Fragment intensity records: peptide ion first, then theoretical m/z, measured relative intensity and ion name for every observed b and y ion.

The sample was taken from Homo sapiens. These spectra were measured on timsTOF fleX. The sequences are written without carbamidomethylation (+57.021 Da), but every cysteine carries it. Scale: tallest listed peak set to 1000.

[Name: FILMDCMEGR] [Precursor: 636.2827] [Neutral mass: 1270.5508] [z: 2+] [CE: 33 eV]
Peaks
[652.254,194] = y5
[767.281,110] = y6
[898.322,190] = y7
[911.382,40] = b7
[1011.406,1000] = y8
[1040.425,179] = b8
[1124.490,179] = y9

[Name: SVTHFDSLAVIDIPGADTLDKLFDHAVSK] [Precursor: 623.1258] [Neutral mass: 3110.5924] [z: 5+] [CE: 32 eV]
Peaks
[529.269,597] = b10++
[687.310,857] = b6
[748.393,1000] = b14++
[887.426,624] = b8
[916.489,883] = y8
[958.463,377] = b9
[971.499,532] = y18++
[1044.584,805] = y9
[1057.531,390] = b10

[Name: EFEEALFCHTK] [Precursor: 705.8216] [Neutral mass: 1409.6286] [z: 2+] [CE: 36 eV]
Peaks
[406.161,955] = b3
[545.250,409] = y4
[876.440,250] = y7
[1005.482,534] = y8
[1026.424,239] = b8
[1134.525,1000] = y9
[1163.483,568] = b9

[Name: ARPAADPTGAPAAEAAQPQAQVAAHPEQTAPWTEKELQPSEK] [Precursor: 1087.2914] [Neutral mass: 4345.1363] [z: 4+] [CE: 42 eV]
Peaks
[1035.522,65] = b22++
[1076.548,107] = b12
[1087.563,1000] = y9
[1103.542,86] = y19++
[1276.628,104] = b14

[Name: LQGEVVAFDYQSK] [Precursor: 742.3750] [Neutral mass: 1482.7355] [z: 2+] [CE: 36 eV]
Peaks
[787.362,164] = y6
[858.399,279] = y7
[957.468,1000] = y8
[959.483,190] = b9
[1056.536,323] = y9
[1185.579,115] = y10